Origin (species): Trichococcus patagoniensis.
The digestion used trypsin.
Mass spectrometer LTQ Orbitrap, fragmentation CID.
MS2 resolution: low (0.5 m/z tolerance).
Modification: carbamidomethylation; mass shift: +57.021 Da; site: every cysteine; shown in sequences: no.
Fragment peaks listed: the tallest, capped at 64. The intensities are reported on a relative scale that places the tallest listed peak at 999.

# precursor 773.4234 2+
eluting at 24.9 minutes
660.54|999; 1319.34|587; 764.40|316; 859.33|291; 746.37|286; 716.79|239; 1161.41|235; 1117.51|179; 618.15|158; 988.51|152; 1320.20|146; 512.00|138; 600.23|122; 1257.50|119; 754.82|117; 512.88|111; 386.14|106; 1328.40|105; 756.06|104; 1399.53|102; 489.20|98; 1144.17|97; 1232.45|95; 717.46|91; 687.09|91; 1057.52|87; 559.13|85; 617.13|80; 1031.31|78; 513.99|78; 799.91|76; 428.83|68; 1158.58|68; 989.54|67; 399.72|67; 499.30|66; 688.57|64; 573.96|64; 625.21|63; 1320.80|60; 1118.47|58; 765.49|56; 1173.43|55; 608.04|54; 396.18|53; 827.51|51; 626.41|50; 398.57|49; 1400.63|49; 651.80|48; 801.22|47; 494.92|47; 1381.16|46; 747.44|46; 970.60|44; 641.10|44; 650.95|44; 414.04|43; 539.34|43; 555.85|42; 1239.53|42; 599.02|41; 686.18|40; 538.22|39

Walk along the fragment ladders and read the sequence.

Precursor: m/z 773.4234; charge: 2+; neutral mass: 1544.832 Da.

y fragments, read from the C-terminus, starting with one water and one proton (19.018):
y ion 489.20: +470.18 = an open gap
y ion 618.15: +128.95 = E
y ion 746.37: +128.22 = K/Q
y ion 859.33: +112.96 = L/I
y ion 988.51: +129.18 = E
y ion 1117.51: +129.00 = E
y ion 1232.45: +114.94 = D
y ion 1319.34: +86.89 = S
Delta mass, final y ion to intact peptide (MH+): 226.50 = a gap that fits E + P, or L/I + L/I (order open)

b-ion series, N-terminus onward, starting at 1.007 (a proton):
b ion 687.09: +686.08 = an open gap
b ion 1057.52: +370.43 = an open gap
b ion 1158.58: +101.06 = T
b ion 1257.50: +98.92 = V
b ion 1328.40: +70.90 = A
b ion 1399.53: +71.13 = A
Whole peptide (MH+, less water) minus the last b ion: 128.30 = K/Q

These steps get as far as [gap 226.50]SDEEL(K/Q)ETVAA(K/Q), leaving the gaps open. Each L may be isoleucine.

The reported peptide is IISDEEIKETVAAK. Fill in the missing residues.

II weighs 226.168, for the gap of 226.50.
Calculated mass 1544.830 Da; observed 1544.832 Da.

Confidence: 99%
Explained peaks:
  660.54 y12 2+
  1319.34 y12
  764.40 precursor-H2O 2+
  859.33 y8
  746.37 y7
  716.79 y13 2+
  1117.51 y10
  618.15 y6
  988.51 y9
  1320.20 y12 isotope
  600.23 y6-H2O
  1257.50 b11
  1328.40 b12
  1399.53 b13
  489.20 y5
  1232.45 y11
  687.09 b6
  1057.52 b9
  559.13 y10 2+
  617.13 y11 2+
  1158.58 b10
  989.54 y9 isotope
  1118.47 y10 isotope
  1400.63 b13 isotope
  747.44 y7 isotope
  1239.53 b11-H2O